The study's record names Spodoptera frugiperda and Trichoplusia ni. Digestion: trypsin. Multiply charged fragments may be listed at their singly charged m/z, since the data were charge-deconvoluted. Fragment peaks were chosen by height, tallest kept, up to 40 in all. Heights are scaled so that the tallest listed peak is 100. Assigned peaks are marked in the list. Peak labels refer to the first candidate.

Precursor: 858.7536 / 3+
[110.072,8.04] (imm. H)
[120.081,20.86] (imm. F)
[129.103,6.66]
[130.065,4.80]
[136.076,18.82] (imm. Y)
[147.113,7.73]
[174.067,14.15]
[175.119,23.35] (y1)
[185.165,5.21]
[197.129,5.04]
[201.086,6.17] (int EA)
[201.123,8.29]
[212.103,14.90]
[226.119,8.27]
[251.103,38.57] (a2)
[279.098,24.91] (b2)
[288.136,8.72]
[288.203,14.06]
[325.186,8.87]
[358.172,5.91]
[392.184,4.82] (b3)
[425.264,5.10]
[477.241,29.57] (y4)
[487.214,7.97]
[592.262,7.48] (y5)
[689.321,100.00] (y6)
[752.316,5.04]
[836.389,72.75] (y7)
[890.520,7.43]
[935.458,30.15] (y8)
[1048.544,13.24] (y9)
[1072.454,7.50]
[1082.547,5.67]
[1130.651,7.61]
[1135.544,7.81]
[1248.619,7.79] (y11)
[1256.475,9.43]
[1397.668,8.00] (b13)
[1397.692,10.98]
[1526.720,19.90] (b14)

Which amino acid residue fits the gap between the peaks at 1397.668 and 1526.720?
They sit 129.052 apart, and that matches glutamate (E) (residue mass 129.043).

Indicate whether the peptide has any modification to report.
No reportable modification.

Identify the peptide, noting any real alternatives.
1. DYLNGLVAHVDEAELVFPDNTSR: near certain